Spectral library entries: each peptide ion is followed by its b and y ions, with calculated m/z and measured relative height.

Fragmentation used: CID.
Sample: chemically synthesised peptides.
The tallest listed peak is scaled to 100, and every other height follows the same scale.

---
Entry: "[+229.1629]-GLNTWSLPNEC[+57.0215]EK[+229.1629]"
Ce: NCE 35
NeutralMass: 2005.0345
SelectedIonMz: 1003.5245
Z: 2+
mz_values: [1719.857, 1630.773, 1606.773, 1501.731, 1492.730, 1391.683, 1341.700, 1212.657, 1205.603, 1118.571, 1098.615, 1005.487, 908.435, 888.478, 860.432, 803.890, 801.446, 794.392, 746.869, 665.349, 615.366, 603.305, 559.789, 514.319, 505.318, 400.276, 376.276, 287.192]
intensity_values: [2, 19, 10, 3, 8, 26, 13, 10, 60, 33, 4, 11, 22, 100, 53, 5, 44, 14, 7, 30, 26, 4, 7, 26, 37, 10, 82, 2]
ann: ["y12", "b12", "y11", "b11", "y10", "y9", "b10", "b9", "y8", "y7", "b8", "y6", "y5", "b6", "y12^2", "y11^2", "b5", "y4", "y10^2", "y3", "b4", "y8^2", "y7^2", "b3", "y2", "b2", "y1", "b1"]

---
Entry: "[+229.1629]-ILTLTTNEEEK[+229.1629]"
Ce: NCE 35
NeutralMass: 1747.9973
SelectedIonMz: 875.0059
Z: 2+
mz_values: [1406.758, 1373.736, 1293.674, 1244.694, 1192.626, 1115.651, 1079.542, 986.608, 978.494, 877.446, 771.518, 763.404, 670.470, 634.361, 557.386, 540.275, 505.318, 456.338, 376.276, 343.254]
intensity_values: [61, 21, 65, 20, 44, 17, 100, 11, 51, 1, 32, 19, 40, 28, 49, 4, 26, 45, 28, 43]
ann: ["y10", "b10", "y9", "b9", "y8", "b8", "y7", "b7", "y6", "y5", "b5", "y4", "b4", "y3", "b3", "y7^2", "y2", "b2", "y1", "b1"]

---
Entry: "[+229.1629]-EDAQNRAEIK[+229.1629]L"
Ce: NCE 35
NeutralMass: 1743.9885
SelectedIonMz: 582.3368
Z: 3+
mz_values: [802.524, 787.378, 731.486, 693.899, 673.335, 636.385, 628.825, 602.444, 600.867, 572.283, 545.277, 536.837, 507.762, 489.360, 479.816, 474.240, 472.243, 359.213]
intensity_values: [11, 8, 6, 7, 7, 100, 3, 14, 2, 15, 13, 3, 3, 12, 2, 46, 12, 4]
ann: ["y5", "b5", "y4", "y10^2", "b4", "y9^2", "b9^2", "y3", "y8^2", "b8^2", "b3", "y7^2", "b7^2", "y2", "y6^2", "b2", "b6^2", "b1"]

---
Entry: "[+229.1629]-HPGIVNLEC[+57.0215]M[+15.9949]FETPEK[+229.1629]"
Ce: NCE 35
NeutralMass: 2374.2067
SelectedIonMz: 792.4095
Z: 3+
mz_values: [1286.596, 1249.656, 1126.565, 1089.625, 1005.000, 1000.476, 979.530, 960.583, 956.473, 935.955, 887.429, 871.421, 847.499, 836.905, 832.461, 821.886, 772.384, 764.865, 733.456, 708.323, 703.419, 698.849, 643.802, 634.387, 625.332, 602.371, 563.786, 545.316, 505.318, 490.269, 480.795, 424.253, 376.276, 367.229, 352.213, 301.689]
intensity_values: [3, 2, 4, 8, 12, 11, 13, 5, 1, 1, 100, 3, 5, 80, 17, 3, 30, 25, 9, 2, 43, 18, 8, 9, 11, 95, 1, 10, 4, 1, 4, 5, 13, 10, 2, 2]
ann: ["y8", "b9", "y7", "b8", "y15^2", "b15^2", "y6", "b7", "y14^2", "b14^2", "b13^2", "y12^2", "b6", "b12^2", "y5", "y11^2", "b11^2", "y10^2", "b5", "y9^2", "y4", "b10^2", "y8^2", "b4", "b9^2", "y3", "y7^2", "b8^2", "y2", "y6^2", "b7^2", "b6^2", "y1", "b1", "y4^2", "y3^2"]

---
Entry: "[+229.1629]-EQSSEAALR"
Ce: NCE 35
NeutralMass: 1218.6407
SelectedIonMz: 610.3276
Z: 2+
mz_values: [1045.536, 932.452, 861.415, 790.378, 733.384, 661.335, 646.352, 574.303, 559.320, 487.271, 431.225, 430.277, 367.196, 359.240, 323.680, 288.203, 175.119]
intensity_values: [73, 75, 85, 96, 26, 11, 12, 17, 4, 21, 19, 100, 2, 46, 1, 4, 11]
ann: ["b8", "b7", "b6", "b5", "y7", "b4", "y6", "b3", "y5", "b2", "y8^2", "y4", "y7^2", "y3", "y6^2", "y2", "y1"]

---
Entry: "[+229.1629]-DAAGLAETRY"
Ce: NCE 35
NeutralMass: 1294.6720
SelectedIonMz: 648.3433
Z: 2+
mz_values: [958.504, 951.489, 880.452, 857.457, 809.415, 752.394, 728.414, 657.377, 639.310, 568.273, 557.806, 544.293, 487.271, 440.730, 439.230, 416.234, 405.211, 345.197, 338.182]
intensity_values: [7, 31, 13, 100, 15, 4, 41, 30, 9, 5, 38, 27, 14, 2, 85, 13, 2, 25, 2]
ann: ["b8", "y9", "y8", "b7", "y7", "y6", "b6", "b5", "y5", "y4", "b9^2", "b4", "b3", "y8^2", "y3", "b2", "y7^2", "b1", "y2"]

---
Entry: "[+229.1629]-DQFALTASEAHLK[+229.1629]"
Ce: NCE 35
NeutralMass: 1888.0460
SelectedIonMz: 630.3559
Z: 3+
mz_values: [1263.642, 1192.605, 1085.615, 1063.562, 984.568, 976.530, 913.530, 905.493, 826.498, 804.445, 772.935, 757.396, 708.906, 700.854, 697.456, 691.361, 626.419, 620.324, 599.853, 543.311, 492.787, 489.360, 473.256, 457.269, 413.753, 376.276, 349.232, 345.197, 313.713]
intensity_values: [22, 9, 3, 3, 4, 8, 11, 9, 8, 28, 4, 60, 3, 54, 24, 31, 3, 11, 8, 6, 5, 89, 7, 12, 2, 100, 14, 4, 26]
ann: ["b10", "b9", "y8", "b8", "y7", "b7", "y6", "b6", "y5", "b5", "y12^2", "b12^2", "y11^2", "b11^2", "y4", "b4", "y3", "b3", "y9^2", "y8^2", "y7^2", "y2", "b2", "y6^2", "y5^2", "y1", "y4^2", "b1", "y3^2"]

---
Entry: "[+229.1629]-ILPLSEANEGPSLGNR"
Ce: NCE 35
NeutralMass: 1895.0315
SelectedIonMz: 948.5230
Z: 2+
mz_values: [1721.927, 1553.792, 1550.863, 1440.708, 1437.779, 1343.655, 1253.694, 1230.571, 1196.672, 1143.539, 1067.630, 1014.496, 953.587, 882.550, 829.416, 777.400, 753.507, 720.857, 700.374, 672.331, 666.475, 643.352, 553.391, 546.299, 459.267, 456.338, 346.183, 343.254]
intensity_values: [3, 33, 2, 100, 2, 4, 9, 16, 34, 8, 8, 24, 3, 19, 7, 6, 5, 3, 56, 5, 12, 8, 3, 1, 2, 58, 2, 40]
ann: ["b15", "y15", "b13", "y14", "b12", "y13", "b10", "y12", "b9", "y11", "b8", "y10", "b7", "b6", "y8", "y15^2", "b5", "y14^2", "y7", "y13^2", "b4", "y6", "b3", "y5", "y4", "b2", "y3", "b1"]

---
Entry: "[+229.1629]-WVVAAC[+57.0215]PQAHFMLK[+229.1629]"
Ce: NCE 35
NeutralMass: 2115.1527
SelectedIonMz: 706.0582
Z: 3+
mz_values: [1360.707, 1212.640, 1200.676, 1141.603, 1103.623, 975.565, 916.491, 904.528, 870.949, 850.963, 814.407, 801.428, 767.469, 756.461, 751.894, 748.887, 716.376, 685.423, 680.857, 675.353, 620.400, 614.386, 600.842, 552.315, 515.318, 489.360, 488.286, 452.767, 416.250, 384.238, 376.276, 310.704]
intensity_values: [1, 27, 9, 13, 3, 14, 77, 50, 31, 21, 47, 19, 92, 40, 13, 86, 5, 64, 13, 69, 100, 23, 52, 3, 16, 47, 12, 23, 14, 2, 56, 1]
ann: ["y9", "b9", "y8", "b8", "y7", "y6", "b6", "y5", "b13^2", "y13^2", "b12^2", "y12^2", "y4", "b5", "y11^2", "b11^2", "y10^2", "b4", "y9^2", "b10^2", "y3", "b3", "y8^2", "y7^2", "b2", "y2", "y6^2", "y5^2", "b1", "y4^2", "y1", "y3^2"]

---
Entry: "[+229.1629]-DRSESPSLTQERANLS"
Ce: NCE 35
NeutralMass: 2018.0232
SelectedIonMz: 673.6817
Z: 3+
mz_values: [1431.707, 1302.665, 1215.633, 1118.580, 1101.574, 1031.548, 988.490, 957.498, 918.464, 901.458, 900.956, 843.934, 837.924, 817.416, 808.416, 804.405, 759.873, 730.365, 717.373, 716.357, 689.358, 665.844, 651.836, 608.320, 601.814, 588.330, 560.315, 559.794, 551.291, 516.278, 501.298, 494.749, 459.736, 451.232, 402.706, 359.190, 345.197, 294.669, 280.661, 251.153, 219.134]
intensity_values: [1, 8, 13, 5, 7, 8, 9, 8, 37, 37, 27, 4, 19, 21, 7, 5, 3, 40, 7, 8, 13, 7, 13, 4, 100, 1, 25, 3, 17, 3, 1, 32, 4, 5, 19, 24, 32, 5, 5, 8, 1]
ann: ["y13", "y12", "y11", "y10", "b8", "y9", "b7", "b15^2", "y8", "b6", "b14^2", "b13^2", "y15^2", "y7", "b12^2", "b5", "y14^2", "b11^2", "b4", "y13^2", "y6", "b10^2", "y12^2", "y11^2", "b9^2", "b3", "y5", "y10^2", "b8^2", "y9^2", "b2", "b7^2", "y8^2", "b6^2", "b5^2", "b4^2", "b1", "b3^2", "y5^2", "b2^2", "y2"]

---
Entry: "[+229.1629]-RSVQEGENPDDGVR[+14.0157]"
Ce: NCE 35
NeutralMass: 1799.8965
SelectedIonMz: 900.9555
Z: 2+
mz_values: [1612.776, 1456.687, 1415.640, 1341.660, 1328.608, 1129.580, 1101.481, 1015.537, 972.438, 886.494, 829.473, 806.892, 786.374, 757.358, 728.847, 700.430, 672.331, 671.333, 613.820, 572.372, 565.294, 508.272, 473.303, 460.251, 386.271, 345.224]
intensity_values: [7, 100, 7, 69, 2, 11, 3, 21, 21, 2, 26, 7, 17, 7, 22, 5, 8, 9, 1, 2, 2, 1, 1, 36, 3, 70]
ann: ["b13", "b11", "y13", "b10", "y12", "b8", "y10", "b7", "y9", "b6", "b5", "b13^2", "y7", "b12^2", "b11^2", "b4", "y6", "b10^2", "b9^2", "b3", "b8^2", "b7^2", "b2", "y4", "b1", "y3"]

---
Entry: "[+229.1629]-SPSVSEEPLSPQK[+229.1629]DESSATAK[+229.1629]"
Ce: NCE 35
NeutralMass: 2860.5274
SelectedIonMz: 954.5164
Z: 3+
mz_values: [1917.069, 1706.932, 1619.901, 1522.848, 1467.753, 1394.789, 1339.694, 1273.173, 1243.637, 1242.641, 1224.647, 1208.118, 1181.131, 1157.594, 1155.609, 1131.597, 1122.076, 1088.081, 1078.560, 1042.525, 1037.531, 1035.044, 1023.560, 970.522, 959.038, 922.504, 913.009, 910.512, 853.970, 816.430, 810.454, 793.462, 761.927, 706.430, 697.898, 687.387, 619.398, 600.355, 548.361, 501.287, 447.313, 376.276, 317.202]
intensity_values: [3, 4, 14, 2, 2, 4, 2, 100, 20, 18, 12, 9, 6, 9, 15, 42, 3, 8, 11, 3, 13, 24, 21, 43, 26, 38, 15, 6, 47, 22, 55, 20, 2, 9, 14, 7, 8, 10, 9, 6, 8, 10, 14]
ann: ["y14", "y12", "y11", "y10", "b12", "y9", "b11", "y20^2", "b20^2", "b10", "y19^2", "b19^2", "y18^2", "b18^2", "b9", "y17^2", "b17^2", "y16^2", "b16^2", "b8", "y8", "b15^2", "y15^2", "b14^2", "y14^2", "y7", "b13^2", "y13^2", "y12^2", "b6", "y11^2", "y6", "y10^2", "y5", "y9^2", "b5", "y4", "b4", "y3", "b3", "y2", "y1", "b1"]

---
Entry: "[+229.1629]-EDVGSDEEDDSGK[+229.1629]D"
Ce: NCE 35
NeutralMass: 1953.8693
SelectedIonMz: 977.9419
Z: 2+
mz_values: [1596.671, 1481.644, 1464.581, 1407.560, 1382.576, 1325.554, 1320.528, 1238.522, 1205.501, 1123.495, 1090.474, 994.453, 961.431, 911.423, 865.410, 832.389, 798.839, 750.383, 717.362, 691.792, 663.281, 635.356, 630.330, 619.765, 573.308, 548.324, 491.303, 474.240, 359.213]
intensity_values: [4, 28, 4, 2, 15, 5, 45, 5, 38, 32, 10, 7, 15, 100, 20, 53, 6, 42, 8, 6, 2, 59, 5, 1, 11, 6, 4, 45, 7]
ann: ["y13", "y12", "b12", "b11", "y11", "y10", "b10", "y9", "b9", "y8", "b8", "y7", "b7", "b13^2", "y6", "b6", "y13^2", "y5", "b5", "y11^2", "y10^2", "y4", "b4", "y9^2", "b3", "y3", "y2", "b2", "b1"]